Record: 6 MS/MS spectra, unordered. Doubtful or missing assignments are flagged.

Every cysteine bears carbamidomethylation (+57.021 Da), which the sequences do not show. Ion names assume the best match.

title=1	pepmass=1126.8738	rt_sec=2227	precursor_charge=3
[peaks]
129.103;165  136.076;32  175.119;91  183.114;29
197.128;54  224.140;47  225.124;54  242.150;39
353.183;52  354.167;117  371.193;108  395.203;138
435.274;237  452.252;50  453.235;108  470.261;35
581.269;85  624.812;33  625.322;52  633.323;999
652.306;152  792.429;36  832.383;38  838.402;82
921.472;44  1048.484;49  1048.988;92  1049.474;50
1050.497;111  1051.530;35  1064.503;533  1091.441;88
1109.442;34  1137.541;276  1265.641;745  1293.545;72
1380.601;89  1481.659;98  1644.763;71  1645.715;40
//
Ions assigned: 175.119 -> y1 +R, 395.203 -> y3 +YG, 581.269 -> y5 +GE, 652.306 -> y6 +A, 838.402 -> y8 +SV, 1064.503 -> y10 +PE, 1380.601 -> y14, 1481.659 -> y15 +T, 1048.484 -> y20-H2O 2+, 624.812 -> b11-NH3 2+, 242.150 -> internal-QL, 353.183 -> internal-QLE-H2O, 371.193 -> internal-QLE, 470.261 -> internal-QLEV, 136.076 -> Y immonium, 1048.988 -> y20-H2O 2+ isotope
Suggested sequence: HSLVDKSNIN(+0.98)RQLEVYTSGGDPESVAGEYGR (very weak, 35%); HSLVDKSN(+0.98)INRQLEVYTSGGDPESVAGEYGR (very weak, 35%); HSLVDKSNINRQ(+0.98)LEVYTSGGDPESVAGEYGR (very weak, 15%); HSLVDKSNINRQLEVYTSGGDPESVAGEYGR via the M+1 peak (very weak, 5%)

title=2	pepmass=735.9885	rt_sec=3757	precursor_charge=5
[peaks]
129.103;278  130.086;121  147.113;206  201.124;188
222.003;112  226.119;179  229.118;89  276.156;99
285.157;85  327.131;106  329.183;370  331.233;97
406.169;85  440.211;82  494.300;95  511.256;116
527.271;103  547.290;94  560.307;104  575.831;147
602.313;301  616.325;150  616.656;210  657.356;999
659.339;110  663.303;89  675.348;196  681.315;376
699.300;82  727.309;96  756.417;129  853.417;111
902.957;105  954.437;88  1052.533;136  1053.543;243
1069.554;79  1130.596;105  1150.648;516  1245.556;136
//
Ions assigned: 147.113 -> y1 +K, 331.233 -> y3 +LA, 560.307 -> y6 +GGD, 657.356 -> y7 +P, 329.183 -> y7 2+, 756.417 -> y8 +V, 1150.648 -> y12, 575.831 -> y12 2+, 129.103 -> y1-H2O, 130.086 -> y1-NH3, 201.124 -> y2-NH3, 853.417 -> b14-NH3 2+, 226.119 -> internal-QP, 229.118 -> internal-DL, 285.157 -> internal-GIN, 327.131 -> internal-PGGD, 440.211 -> internal-PGGDL, 494.300 -> internal-PPTVV
Suggested sequence: KRSIQFVDWCPTGFKVGINYQPPTVVPGGDLAK via the M+1 peak (weak, 55%)

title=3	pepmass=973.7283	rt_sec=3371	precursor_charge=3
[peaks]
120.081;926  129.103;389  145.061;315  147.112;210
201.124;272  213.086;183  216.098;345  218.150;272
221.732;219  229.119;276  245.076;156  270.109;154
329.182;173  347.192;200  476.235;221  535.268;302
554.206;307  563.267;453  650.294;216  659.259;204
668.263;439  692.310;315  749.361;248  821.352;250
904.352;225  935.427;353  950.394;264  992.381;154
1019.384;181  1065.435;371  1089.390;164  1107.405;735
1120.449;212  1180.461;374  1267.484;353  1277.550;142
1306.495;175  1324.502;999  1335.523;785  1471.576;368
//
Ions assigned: 147.112 -> y1 +K, 218.150 -> y2 +A, 347.192 -> y3 +E, 476.235 -> y4 +E, 563.267 -> y5 +S, 692.310 -> y6 +E, 821.352 -> y7 +E, 950.394 -> y8 +E, 1267.484 -> y11 +SDD, 1324.502 -> y12 +G, 1471.576 -> y13 +F, 145.061 -> b2 +SG, 216.098 -> b3 +A, 992.381 -> b10, 1107.405 -> b11 +D, 554.206 -> b11 2+, 1335.523 -> b13 +ID, 668.263 -> b13 2+, 129.103 -> y1-H2O, 201.124 -> y2-NH3, 329.182 -> y3-H2O, 1306.495 -> y12-H2O, 1089.390 -> b11-H2O, 659.259 -> b13-H2O 2+, 229.119 -> internal-DI, 245.076 -> internal-DE, 120.081 -> F immonium
Suggested sequence: SGATDSKDDDDIDLFGSDDEEESEEAK (very strong, 99%)
Probable second peptide in the scan: KVDVDEYDENKFVDEEDGGDGQAGPDEGEVDSCLR/4 at m/z 972.66, with 535.268 -> y4, 650.294 -> y5, 749.361 -> y6, 935.427 -> y8

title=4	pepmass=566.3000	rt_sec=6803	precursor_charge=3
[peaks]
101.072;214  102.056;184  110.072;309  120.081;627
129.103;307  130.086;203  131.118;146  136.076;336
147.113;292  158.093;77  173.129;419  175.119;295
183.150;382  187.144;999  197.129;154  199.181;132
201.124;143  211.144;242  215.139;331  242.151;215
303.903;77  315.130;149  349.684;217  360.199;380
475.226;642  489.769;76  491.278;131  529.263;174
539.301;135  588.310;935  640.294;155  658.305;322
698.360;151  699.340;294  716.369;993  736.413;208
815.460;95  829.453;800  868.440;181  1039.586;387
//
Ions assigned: 175.119 -> y1 +R, 360.199 -> y3 +NA, 475.226 -> y4 +D, 588.310 -> y5 +I, 716.369 -> y6 +Q, 829.453 -> y7 +L, 1039.586 -> y9 +PI, 215.139 -> b2 +TI, 529.263 -> b5 +ENA, 658.305 -> b6 +Q(+0.98), 868.440 -> b8 +PI, 158.093 -> y1-NH3, 698.360 -> y6-H2O, 699.340 -> y6-NH3, 349.684 -> y6-H2O 2+, 197.129 -> b2-H2O, 640.294 -> b6-H2O, 187.144 -> a2, 183.150 -> internal-PI-CO, 211.144 -> internal-PI, 242.151 -> internal-LQ, 315.130 -> internal-ENA, 101.072 -> Q immonium, 102.056 -> E immonium
Suggested sequence: TIENAQ(+0.98)PILQIDNAR (strong, 90%); TIEN(+0.98)AQPILQIDNAR (very weak, 5%)
Same sequence; the site is what is uncertain.

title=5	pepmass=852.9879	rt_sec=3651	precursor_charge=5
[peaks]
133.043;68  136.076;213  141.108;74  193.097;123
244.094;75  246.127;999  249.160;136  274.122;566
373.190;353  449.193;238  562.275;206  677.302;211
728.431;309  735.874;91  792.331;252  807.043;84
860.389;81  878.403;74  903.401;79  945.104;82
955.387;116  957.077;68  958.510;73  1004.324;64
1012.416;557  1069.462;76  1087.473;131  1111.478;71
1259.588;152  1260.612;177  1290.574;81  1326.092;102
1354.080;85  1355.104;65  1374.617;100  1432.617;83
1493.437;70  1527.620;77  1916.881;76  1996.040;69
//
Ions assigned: 449.193 -> y4, 562.275 -> y5 +I, 677.302 -> y6 +D, 792.331 -> y7 +D, 955.387 -> y8 +Y, 1012.416 -> y9 +G, 1111.478 -> y10 +V, 274.122 -> b2 +CI, 373.190 -> b3 +V, 1290.574 -> b34 3+, 133.043 -> a1, 246.127 -> a2, 244.094 -> internal-NE, 136.076 -> Y immonium
Suggested sequence: CIVAPDTVIHCEGEPIKREDEEESLNEVGYDDIGGCR (strong, 90%)

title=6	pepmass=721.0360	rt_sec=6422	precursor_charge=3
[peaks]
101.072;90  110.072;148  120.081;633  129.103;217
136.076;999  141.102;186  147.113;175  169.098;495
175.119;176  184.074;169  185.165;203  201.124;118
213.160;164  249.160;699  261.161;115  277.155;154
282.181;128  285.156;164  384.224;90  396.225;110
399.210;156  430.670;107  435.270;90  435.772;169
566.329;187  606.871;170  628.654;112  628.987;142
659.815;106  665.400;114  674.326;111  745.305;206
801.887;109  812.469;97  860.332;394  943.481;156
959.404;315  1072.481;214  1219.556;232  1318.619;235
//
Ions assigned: 175.119 -> y1 +R, 399.210 -> y3 +HS, 745.305 -> y6 +CAD, 860.332 -> y7 +D, 430.670 -> y7 2+, 959.404 -> y8 +V, 1072.481 -> y9 +L, 1219.556 -> y10 +F, 1318.619 -> y11 +V, 659.815 -> y11 2+, 801.887 -> y14 2+ +NGI, 628.654 -> y17 3+ +PAI, 277.155 -> b2 +YL, 249.160 -> a2, 141.102 -> internal-PA-CO, 169.098 -> internal-PA, 185.165 -> internal-IV-CO, 213.160 -> internal-IV, 261.161 -> internal-FL, 282.181 -> internal-LPA, 285.156 -> internal-ING, 384.224 -> internal-NGIV, 396.225 -> internal-PAIN, 566.329 -> internal-PAINGI, 110.072 -> H immonium, 120.081 -> F immonium, 136.076 -> Y immonium, 628.987 -> y17 3+ isotope
Suggested sequence: YLPAINGIVFLVDCADHSR via the M+1 peak (strong, 90%)

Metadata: The sample material stems from Homo sapiens. Ion dissociation was performed by HCD.